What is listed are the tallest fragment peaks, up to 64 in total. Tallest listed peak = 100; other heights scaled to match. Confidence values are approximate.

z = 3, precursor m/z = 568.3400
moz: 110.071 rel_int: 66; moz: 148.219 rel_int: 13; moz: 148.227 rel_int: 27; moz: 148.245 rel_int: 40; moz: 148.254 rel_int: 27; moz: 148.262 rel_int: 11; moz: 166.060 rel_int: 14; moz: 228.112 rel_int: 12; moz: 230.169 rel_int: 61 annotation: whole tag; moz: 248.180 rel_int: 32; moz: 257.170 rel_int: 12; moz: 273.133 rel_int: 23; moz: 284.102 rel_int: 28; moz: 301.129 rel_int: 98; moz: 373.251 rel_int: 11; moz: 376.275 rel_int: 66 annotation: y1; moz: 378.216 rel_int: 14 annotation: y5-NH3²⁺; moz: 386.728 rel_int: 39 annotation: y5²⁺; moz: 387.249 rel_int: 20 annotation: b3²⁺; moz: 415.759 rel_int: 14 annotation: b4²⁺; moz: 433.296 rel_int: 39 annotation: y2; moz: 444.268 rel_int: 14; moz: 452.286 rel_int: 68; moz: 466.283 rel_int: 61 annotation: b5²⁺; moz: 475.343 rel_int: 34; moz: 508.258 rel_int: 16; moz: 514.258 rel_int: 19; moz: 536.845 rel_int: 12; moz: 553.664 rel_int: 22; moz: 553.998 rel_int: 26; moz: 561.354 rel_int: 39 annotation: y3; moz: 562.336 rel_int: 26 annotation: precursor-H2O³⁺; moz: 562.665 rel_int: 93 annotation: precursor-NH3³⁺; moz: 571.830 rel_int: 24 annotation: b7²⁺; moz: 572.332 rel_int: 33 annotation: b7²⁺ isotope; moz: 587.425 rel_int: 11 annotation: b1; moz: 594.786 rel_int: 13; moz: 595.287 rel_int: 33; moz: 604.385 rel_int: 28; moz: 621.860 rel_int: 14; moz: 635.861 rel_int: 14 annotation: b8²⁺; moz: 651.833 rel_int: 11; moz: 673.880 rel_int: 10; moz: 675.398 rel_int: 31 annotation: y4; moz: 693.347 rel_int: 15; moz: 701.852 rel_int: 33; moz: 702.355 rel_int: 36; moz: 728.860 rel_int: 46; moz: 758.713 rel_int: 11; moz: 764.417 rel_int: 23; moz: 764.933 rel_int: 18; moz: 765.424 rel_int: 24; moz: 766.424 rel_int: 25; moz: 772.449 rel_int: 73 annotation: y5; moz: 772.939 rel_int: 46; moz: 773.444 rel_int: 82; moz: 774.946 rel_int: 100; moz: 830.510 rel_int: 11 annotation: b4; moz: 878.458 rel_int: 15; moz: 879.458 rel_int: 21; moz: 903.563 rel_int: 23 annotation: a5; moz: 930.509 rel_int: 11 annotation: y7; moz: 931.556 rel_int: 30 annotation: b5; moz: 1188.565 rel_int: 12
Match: [+229.1629]-K[+229.1629]GEGTPNQGK[+229.1629]
Reliability: 0.99
Other contenders: none
Mods: a TMT 6/10/11-plex tag on the N-terminus, a TMT 6/10/11-plex tag on K1 and a TMT 6/10/11-plex tag on K10 | Chemical formula: C65[13C]12H130N17[15N]3O22 | Theoretical neutral mass: 1701.9982 Da | Precursor mass error: -0.0 ppm | Intensity explained: 37% | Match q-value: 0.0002 | Protein match: Ribosome receptor lysine/proline rich domain-containing protein (RRBP1, A0ABI7VW53) | Protein positions: 397-406 | Organism: Felis catus | Observed mass: 1701.998 Da | Residues whose order the peaks leave open: G2-E3

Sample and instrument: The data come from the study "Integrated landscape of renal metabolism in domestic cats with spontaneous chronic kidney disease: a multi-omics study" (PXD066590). Sample origin: Felis catus. Conditions of this sample: material: kidney cortex. Proteins were subjected to digestion with trypsin. Spectra from Orbitrap Fusion Lumos.